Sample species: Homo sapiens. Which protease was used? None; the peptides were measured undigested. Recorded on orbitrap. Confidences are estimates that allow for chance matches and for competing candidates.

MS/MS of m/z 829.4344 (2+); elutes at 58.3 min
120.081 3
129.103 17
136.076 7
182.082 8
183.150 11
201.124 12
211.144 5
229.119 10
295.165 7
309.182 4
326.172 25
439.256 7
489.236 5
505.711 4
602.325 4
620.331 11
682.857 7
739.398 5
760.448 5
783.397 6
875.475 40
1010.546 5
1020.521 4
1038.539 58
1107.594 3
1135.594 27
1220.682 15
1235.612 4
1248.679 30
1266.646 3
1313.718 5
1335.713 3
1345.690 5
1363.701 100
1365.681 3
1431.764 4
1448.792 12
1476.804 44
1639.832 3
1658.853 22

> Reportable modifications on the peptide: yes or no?
Nope.

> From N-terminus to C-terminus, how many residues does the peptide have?
13 amino acid residues.

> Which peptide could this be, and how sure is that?
KFKRAEDYPIDLY
Posterior probability: 99%

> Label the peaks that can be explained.
182.082 (y1), 295.165 (y2), 620.331 (y5), 783.397 (y6), 760.448 (b6), 875.475 (b7), 1038.539 (b8), 1135.594 (b9), 1248.679 (b10), 1363.701 (b11), 1476.804 (b12), 602.325 (y5-H2O), 1365.681 (y11-NH3), 1020.521 (b8-H2O), 1345.690 (b11-H2O), 1010.546 (a8), 1107.594 (a9), 1220.682 (a10), 1335.713 (a11), 1448.792 (a12), 183.150 (int PI-CO), 201.124 (int ID-CO), 211.144 (int PI), 229.119 (int ID), 326.172 (int PID), 439.256 (int PIDL), 489.236 (int DYPI), 120.081 (imm. F), 136.076 (imm. Y)

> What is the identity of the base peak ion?
At m/z 1363.701 the ion is b11, which denotes the first 11 residues (KFKRAEDYPID), charge 1+.

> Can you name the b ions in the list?
b6, b7, b8, b9, b10, b11 and b12.

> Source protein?
Integrin beta-1 (ITGB1, P05556), residues 134 to 146.

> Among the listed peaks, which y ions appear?
y1, y2, y5 and y6.